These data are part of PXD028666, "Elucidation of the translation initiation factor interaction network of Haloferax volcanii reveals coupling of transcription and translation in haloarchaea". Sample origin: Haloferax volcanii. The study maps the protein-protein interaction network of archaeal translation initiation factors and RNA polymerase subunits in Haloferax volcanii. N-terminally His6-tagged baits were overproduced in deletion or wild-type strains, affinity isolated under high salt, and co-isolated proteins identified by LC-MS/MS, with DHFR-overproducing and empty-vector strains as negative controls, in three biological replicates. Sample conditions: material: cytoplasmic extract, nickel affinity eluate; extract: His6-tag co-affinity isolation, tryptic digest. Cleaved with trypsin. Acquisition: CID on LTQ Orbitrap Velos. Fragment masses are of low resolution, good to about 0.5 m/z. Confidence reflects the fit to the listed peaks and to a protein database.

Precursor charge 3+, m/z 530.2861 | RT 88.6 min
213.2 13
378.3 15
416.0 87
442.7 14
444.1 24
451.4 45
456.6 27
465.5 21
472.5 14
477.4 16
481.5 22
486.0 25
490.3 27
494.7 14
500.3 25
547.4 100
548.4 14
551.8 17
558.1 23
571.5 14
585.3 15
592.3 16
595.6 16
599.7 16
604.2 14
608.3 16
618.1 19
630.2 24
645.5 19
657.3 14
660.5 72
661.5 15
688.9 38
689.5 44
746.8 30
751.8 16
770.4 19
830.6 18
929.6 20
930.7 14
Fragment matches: 213.2: b2, 416.0: y8^2+ or b7^2+, 465.5: b8^2+, 490.3: y4, 547.4: y5, 548.4: y5 isotope, 645.5: b5, 660.5: y6, 661.5: y6 isotope, 688.9: y12^2+, 746.8: y13^2+, 830.6: y8 or b7, 929.6: b8, 930.7: b8 isotope
Hits: {"PDYLRNAVLGSLDR": "99%"}
Mods: none | Chemical formula: C69H113N21O22 | Mass error: -0.3 ppm | Matched intensity: 48% | Bond coverage: 6 of 13 | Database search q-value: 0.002 | Neutral mass: 1587.836 Da | Termini: one end was not made by the enzyme | Order not shown by the fragments: Y3-R5, N6-V8, S11-R14